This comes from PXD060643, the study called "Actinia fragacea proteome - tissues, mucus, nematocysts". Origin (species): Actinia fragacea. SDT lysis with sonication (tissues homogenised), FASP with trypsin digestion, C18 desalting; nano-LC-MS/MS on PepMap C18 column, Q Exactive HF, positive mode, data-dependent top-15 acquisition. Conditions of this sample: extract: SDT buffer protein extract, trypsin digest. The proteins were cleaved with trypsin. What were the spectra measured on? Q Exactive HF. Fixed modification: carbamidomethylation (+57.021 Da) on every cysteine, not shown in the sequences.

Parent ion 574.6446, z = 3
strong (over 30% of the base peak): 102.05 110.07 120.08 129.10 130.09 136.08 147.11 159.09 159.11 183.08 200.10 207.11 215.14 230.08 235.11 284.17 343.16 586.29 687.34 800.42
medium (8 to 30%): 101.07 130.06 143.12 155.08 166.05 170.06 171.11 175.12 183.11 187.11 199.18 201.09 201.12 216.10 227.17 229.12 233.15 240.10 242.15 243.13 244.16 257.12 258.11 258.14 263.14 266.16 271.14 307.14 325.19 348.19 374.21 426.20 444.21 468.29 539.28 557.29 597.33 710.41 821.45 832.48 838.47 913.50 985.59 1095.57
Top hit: AQAGISVEQQIEAIHK - 0.99
Calculated mass: 1720.9108 Da
Precursor mass error: +0.7 ppm
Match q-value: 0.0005
Observed mass: 1720.912 Da
Order not shown by the fragments: A1-Q2, G4-V7, E8-Q9, A13-I14
Interpreted peaks:
- y1, 147.11
- y2, 284.17
- y4, 468.29
- y5, 597.33
- y6, 710.41
- y7, 838.47
- y9, 1095.57
- b2, 200.10
- b3, 271.14
- y1-H2O, 129.10
- y1-NH3, 130.09
- y2-H2O, 266.16
- y7-NH3, 821.45
- y9-H2O^2, 539.28
- b2-NH3, 183.08
- int. AGI, 242.15
- int. QAG, 257.12
- int. GIS, 258.14
- int. SVEQ, 444.21
- imm. Q, 101.07
- imm. E, 102.05
- imm. H, 110.07